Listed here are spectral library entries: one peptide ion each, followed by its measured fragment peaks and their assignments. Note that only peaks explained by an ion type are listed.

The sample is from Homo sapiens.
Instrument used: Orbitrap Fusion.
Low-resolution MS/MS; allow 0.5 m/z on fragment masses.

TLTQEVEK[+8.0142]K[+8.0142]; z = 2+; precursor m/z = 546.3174
137.1, 33 y(1)-H2O
155.1, 14 y(1)
187.1, 100 a(2)
215.1, 20 b(2)
273.2, 5 y(2)-H2O
291.2, 14 y(2)
298.2, 3 b(3)-H2O
316.2, 3 b(3)
402.2, 5 y(3)-H2O
420.3, 6 y(3)
439.5, 12 y(7)++
519.3, 8 y(4)
520.3, 3 y(4) 13C
555.3, 2 b(5)-H2O
630.4, 4 y(5)-H2O
648.4, 10 y(5)
649.3, 4 y(5) 13C
759.4, 6 y(6)-NH3
776.4, 12 y(6)
777.4, 3 y(6) 13C
859.4, 3 y(7)-H2O
877.5, 45 y(7)
878.5, 18 y(7) 13C
Est. probability: 0.99

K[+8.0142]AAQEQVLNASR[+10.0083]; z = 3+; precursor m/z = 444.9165
167.1, 16 y(1)-H2O
185.2, 42 y(1)
272.2, 17 y(2)
279.2, 12 b(3)
325.2, 15 y(3)-H2O
343.2, 32 y(3)
390.2, 19 b(4)-NH3 or y(7)-H2O++
407.3, 14 b(4)
440.2, 23 y(4)-NH3
457.2, 100 y(4)
458.2, 18 y(4) 13C
518.3, 10 b(5)-H2O
536.3, 17 b(5)
552.3, 9 y(5)-H2O
553.3, 33 y(5)-NH3
554.3, 11 y(5)-NH3 13C
570.3, 79 y(5)
571.3, 20 y(5) 13C
646.4, 7 b(6)-H2O
664.3, 24 b(6)
665.3, 10 b(6) 13C
669.3, 24 y(6)
670.3, 9 y(6) 13C
746.3, 7 b(7)-NH3
763.4, 13 b(7)
Est. probability: 0.99

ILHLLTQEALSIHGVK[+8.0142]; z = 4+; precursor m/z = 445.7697
155.1, 37 y(1)
199.2, 16 a(2)
254.1, 7 y(2)
294.2, 15 y(3)-NH3
311.2, 39 y(3)
336.2, 7 a(3)
346.2, 19 b(3)-H2O or b(6)++
364.2, 100 b(3)
365.3, 30 b(3) 13C
381.4, 21 y(7)++
416.8, 10 y(8)++
430.3, 10 y(4)-H2O
448.3, 51 y(4)
449.3, 21 y(4) 13C
477.3, 42 b(4)
478.3, 14 b(4) 13C
561.4, 25 y(5)
562.4, 9 y(5) 13C
590.4, 16 b(5)
648.4, 81 y(6)
649.4, 26 y(6) 13C
673.4, 16 b(6)-H2O
691.5, 8 b(6)
761.5, 24 y(7)
762.5, 7 y(7) 13C
832.5, 12 y(8)
Est. probability: 0.99

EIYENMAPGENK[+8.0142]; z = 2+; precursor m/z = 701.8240
136.1, 68 Y immonium
155.1, 21 y(1)
215.1, 57 a(2)
243.1, 22 b(2)
269.2, 19 y(2)
388.2, 10 b(3)-H2O
398.2, 12 y(3)
455.2, 8 y(4)
534.3, 13 y(5)-H2O
535.2, 16 b(4)
552.3, 100 y(5)
553.3, 20 y(5) 13C
623.3, 34 y(6)
624.3, 10 y(6) 13C
637.5, 9 y(11)++
692.7, 8 precursor-H2O++
754.4, 10 y(7)
762.3, 8 b(6)-H2O
868.3, 18 y(8)
869.4, 8 y(8) 13C
997.4, 11 y(9)
1160.5, 14 y(10)
1161.4, 10 y(10) 13C
Est. probability: 0.99

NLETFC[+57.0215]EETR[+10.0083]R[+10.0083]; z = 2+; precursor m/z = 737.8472
167.1, 10 y(1)-H2O
185.1, 55 y(1)
200.1, 96 a(2)
211.1, 10 b(2)-NH3
228.1, 49 b(2)
357.2, 18 b(3)
440.2, 11 b(4)-H2O
452.3, 16 y(3)
458.2, 11 b(4)
509.3, 12 y(7)++
559.6, 31 y(8)++
563.3, 10 y(4)-H2O
581.4, 9 y(4)
624.3, 16 y(9)++
680.8, 27 y(10)++
692.4, 24 y(5)-H2O
729.1, 100 precursor-H2O++
852.3, 30 y(6)-H2O
853.3, 13 y(6)-H2O 13C
999.4, 21 y(7)-H2O
1000.4, 11 y(7)-H2O 13C
1247.5, 10 y(9)
Est. probability: 0.99

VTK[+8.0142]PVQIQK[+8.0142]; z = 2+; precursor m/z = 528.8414
137.1, 100 y(1)-H2O
155.1, 12 y(1)
173.2, 12 a(2)
201.1, 7 b(2)
265.2, 5 y(2)-H2O
266.2, 7 y(2)-NH3
283.1, 6 y(2)
360.8, 8 y(6)++
396.3, 7 y(3)
428.9, 14 y(7)++
506.4, 3 y(4)-H2O
507.3, 5 y(4)-NH3
524.3, 7 y(4)
623.4, 6 y(5)
661.4, 3 b(6)
702.4, 4 y(6)-H2O
703.4, 6 y(6)-NH3
720.4, 66 y(6)
721.5, 28 y(6) 13C
856.5, 11 y(7)
857.5, 5 y(7) 13C
957.6, 4 y(8)
Est. probability: 0.99